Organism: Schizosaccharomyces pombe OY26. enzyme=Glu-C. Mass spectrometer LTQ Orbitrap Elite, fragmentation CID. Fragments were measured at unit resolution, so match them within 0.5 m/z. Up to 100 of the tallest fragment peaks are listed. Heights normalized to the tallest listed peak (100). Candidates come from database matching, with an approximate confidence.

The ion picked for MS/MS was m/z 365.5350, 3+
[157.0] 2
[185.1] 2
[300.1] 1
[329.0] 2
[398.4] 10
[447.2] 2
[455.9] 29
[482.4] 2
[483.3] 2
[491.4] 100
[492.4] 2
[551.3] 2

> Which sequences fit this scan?
1) LADLMKKFE (confident)

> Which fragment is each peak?
551.3,y_4
398.4,y_6 2+ +LM
455.9,y_7 2+ +D
491.4,y_8 2+ +A
482.4,y_8-H2O 2+
157.0,a_2

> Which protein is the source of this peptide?
Eukaryotic translation initiation factor 2 subunit alpha (tif211, P56286), residues 280 to 288.